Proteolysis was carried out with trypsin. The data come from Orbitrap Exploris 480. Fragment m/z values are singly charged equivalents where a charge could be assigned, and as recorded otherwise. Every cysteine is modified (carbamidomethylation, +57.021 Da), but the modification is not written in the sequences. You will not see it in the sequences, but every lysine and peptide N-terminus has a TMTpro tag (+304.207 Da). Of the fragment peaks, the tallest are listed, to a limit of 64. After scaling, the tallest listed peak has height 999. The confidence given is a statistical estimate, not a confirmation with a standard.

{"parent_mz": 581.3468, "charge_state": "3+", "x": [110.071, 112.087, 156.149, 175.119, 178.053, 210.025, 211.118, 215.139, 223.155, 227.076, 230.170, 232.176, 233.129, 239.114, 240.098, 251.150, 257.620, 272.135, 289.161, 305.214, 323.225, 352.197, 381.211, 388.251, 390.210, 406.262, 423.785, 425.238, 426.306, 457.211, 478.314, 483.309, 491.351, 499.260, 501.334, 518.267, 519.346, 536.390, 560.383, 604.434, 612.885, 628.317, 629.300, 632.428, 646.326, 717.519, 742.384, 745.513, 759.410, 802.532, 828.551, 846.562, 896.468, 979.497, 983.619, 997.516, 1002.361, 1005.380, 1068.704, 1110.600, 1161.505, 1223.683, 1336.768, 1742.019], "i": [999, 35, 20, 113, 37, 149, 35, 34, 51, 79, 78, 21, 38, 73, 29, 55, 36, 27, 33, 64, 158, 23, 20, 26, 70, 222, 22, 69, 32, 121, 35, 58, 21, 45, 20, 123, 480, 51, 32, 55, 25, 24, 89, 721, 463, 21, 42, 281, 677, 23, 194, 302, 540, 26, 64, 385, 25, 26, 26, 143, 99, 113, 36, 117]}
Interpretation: TILITHLQQTNR
Posterior probability: 99%
Mods: only the fixed ones; Molecular formula: C70[13C]7H133N21[15N]2O22; Precursor neutral mass: 1741.019 Da; Stretches of unproven order: none
Peak assignments: 175.12: y1 | 289.16: y2 | 390.21: y3 | 518.27: y4 | 646.33: y5 | 759.41: y6 | 896.47: y7 | 997.52: y8 | 499.26: y8²⁺ | 1110.60: y9 | 1223.68: y10 | 1336.77: y11 | 406.26: b1 | 519.35: b2 | 632.43: b3 | 745.51: b4 | 846.56: b5 | 983.62: b6 | 612.89: b8²⁺ | 272.14: y2-NH3 | 628.32: y5-H2O | 629.30: y5-NH3 | 742.38: y6-NH3 | 979.50: y8-H2O | 501.33: b2-H2O | 828.55: b5-H2O | 483.31: b6-H2O²⁺ | 491.35: a2 | 604.43: a3 | 717.52: a4 | 1742.02: prec | 211.12: TH-CO internal | 215.14: IT internal | 223.16: HL-CO internal | 239.11: TH internal | 251.15: HL internal | 352.20: ITH internal | 110.07: imm. H | 112.09: imm. R-NH3 | 305.21: tag ion